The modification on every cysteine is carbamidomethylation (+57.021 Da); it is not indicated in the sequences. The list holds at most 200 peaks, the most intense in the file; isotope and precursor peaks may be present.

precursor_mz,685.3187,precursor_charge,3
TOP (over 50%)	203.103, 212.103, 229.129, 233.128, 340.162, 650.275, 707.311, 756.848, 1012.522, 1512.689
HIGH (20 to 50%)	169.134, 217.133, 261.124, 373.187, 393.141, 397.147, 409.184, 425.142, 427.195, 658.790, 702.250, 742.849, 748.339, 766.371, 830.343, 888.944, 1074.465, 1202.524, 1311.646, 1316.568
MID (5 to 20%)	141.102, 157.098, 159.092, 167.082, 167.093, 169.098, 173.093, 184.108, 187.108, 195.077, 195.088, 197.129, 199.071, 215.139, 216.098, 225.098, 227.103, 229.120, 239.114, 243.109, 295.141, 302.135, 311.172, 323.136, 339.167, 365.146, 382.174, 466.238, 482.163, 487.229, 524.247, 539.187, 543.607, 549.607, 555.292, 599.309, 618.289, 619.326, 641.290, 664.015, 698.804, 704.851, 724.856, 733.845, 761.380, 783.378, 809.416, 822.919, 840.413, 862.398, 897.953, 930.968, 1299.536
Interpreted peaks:
203.103 → y2
425.142 → b4
482.163 → b5
539.187 → b6
702.250 → b7
830.343 → b8
1074.465 → b10
1202.524 → b11
1316.568 → b12
658.790 → b12(2+)
707.311 → b13(2+)
1512.689 → b14
756.848 → b14(2+)
862.398 → b16(2+)
427.195 → y4-H2O
524.247 → y5-H2O
1299.536 → b12-NH3
650.275 → b12-NH3(2+)
698.804 → b13-NH3(2+)
748.339 → b14-NH3(2+)
397.147 → a4
311.172 → internal NPV
340.162 → internal QNP
373.187 → internal PFQ
487.229 → internal PFQN
Peptide call: DDGHGGYKPFQNPVPNQSP
Estimated confidence: secure, 99%
Modified residues: none; Precursor error: +2.6 ppm; Matched intensity: 50%; Bond coverage: 12 of 18; From protein: Interleukin-4 receptor subunit alpha (Il4r, P16382); Position in protein: 625-643; Organism: Mus musculus; Precursor neutral mass: 2052.934 Da

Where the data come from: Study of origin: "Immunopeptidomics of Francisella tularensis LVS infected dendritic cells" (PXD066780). The peptides went into the measurement without being digested by a protease. Data were collected on Q Exactive.